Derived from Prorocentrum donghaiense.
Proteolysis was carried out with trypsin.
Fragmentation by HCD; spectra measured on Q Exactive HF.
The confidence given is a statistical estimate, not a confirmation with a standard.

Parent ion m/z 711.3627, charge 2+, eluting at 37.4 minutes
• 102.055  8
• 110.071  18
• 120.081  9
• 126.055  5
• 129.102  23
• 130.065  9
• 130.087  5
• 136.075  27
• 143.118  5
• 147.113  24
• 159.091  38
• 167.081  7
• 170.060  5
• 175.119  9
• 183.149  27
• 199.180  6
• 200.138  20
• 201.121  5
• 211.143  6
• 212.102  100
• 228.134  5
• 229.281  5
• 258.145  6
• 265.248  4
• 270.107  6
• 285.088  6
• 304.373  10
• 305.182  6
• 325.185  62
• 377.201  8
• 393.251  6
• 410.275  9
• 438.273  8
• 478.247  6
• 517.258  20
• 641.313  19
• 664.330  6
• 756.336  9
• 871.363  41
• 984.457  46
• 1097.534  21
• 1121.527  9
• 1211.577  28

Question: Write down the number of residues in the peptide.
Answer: Peptide length = 12 residues.

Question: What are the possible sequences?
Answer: IPNIIDDYTTEK
Confidence: confident, 99%

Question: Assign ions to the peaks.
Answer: 102.055 imm(E); 129.102 y1-18; 130.087 y1-17; 136.075 imm(Y); 147.113 y1; 183.149 a2; 200.138 internal NI-28; 211.143 b2; 212.102 internal PN; 228.134 internal NI; 258.145 y2-18; 325.185 b3; 377.201 y3; 410.275 a4; 438.273 b4; 478.247 y4; 641.313 y5; 756.336 y6; 871.363 y7; 984.457 y8; 1097.534 y9; 1211.577 y10

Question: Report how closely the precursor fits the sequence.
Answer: The calculated m/z equals 711.3616; accordingly, the error equals +1.6 ppm.

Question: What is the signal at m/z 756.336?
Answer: The ion observed at m/z 756.336 is y6. It represents the last 6 residues (DYTTEK), charge 1+.

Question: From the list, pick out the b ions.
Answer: b2, b3 and b4.